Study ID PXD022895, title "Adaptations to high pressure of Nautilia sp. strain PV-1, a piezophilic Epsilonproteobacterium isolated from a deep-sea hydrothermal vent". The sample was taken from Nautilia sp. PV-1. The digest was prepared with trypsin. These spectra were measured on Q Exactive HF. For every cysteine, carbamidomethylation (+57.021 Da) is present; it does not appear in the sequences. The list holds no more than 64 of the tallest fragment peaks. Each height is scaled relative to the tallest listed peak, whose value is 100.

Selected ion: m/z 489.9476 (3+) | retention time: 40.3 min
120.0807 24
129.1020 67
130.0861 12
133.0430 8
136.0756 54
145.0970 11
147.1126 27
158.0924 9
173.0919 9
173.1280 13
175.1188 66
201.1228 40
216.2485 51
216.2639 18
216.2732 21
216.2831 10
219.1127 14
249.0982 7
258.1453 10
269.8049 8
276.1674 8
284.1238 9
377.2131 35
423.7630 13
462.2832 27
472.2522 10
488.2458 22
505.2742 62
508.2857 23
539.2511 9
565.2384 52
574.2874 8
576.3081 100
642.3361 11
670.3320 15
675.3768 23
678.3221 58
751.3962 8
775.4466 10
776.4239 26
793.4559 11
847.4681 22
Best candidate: LKEHIATVAQTTR
Confidence: 98%
Theoretical neutral mass: 1466.8205 Da; Precursor mass error: +0.3 ppm; Matched intensity: 40%; Neutral mass: 1466.821 Da
Fragment annotation:
120.0807 24 unknown
129.1020 67 unknown
130.0861 12 unknown
133.0430 8 unknown
136.0756 54 unknown
145.0970 11 unknown
147.1126 27 unknown
158.0924 9 y1-NH3
173.0919 9 unknown
173.1280 13 unknown
175.1188 66 y1
201.1228 40 unknown
216.2485 51 unknown
216.2639 18 unknown
216.2732 21 unknown
216.2831 10 unknown
219.1127 14 unknown
249.0982 7 unknown
258.1453 10 unknown
269.8049 8 unknown
276.1674 8 y2
284.1238 9 unknown
377.2131 35 y3
423.7630 13 unknown
462.2832 27 unknown
472.2522 10 unknown
488.2458 22 y4-NH3
505.2742 62 y4
508.2857 23 b4
539.2511 9 unknown
565.2384 52 unknown
574.2874 8 unknown
576.3081 100 y5
642.3361 11 unknown
670.3320 15 unknown
675.3768 23 y6
678.3221 58 unknown
751.3962 8 unknown
775.4466 10 b7-H2O
776.4239 26 y7
793.4559 11 b7
847.4681 22 y8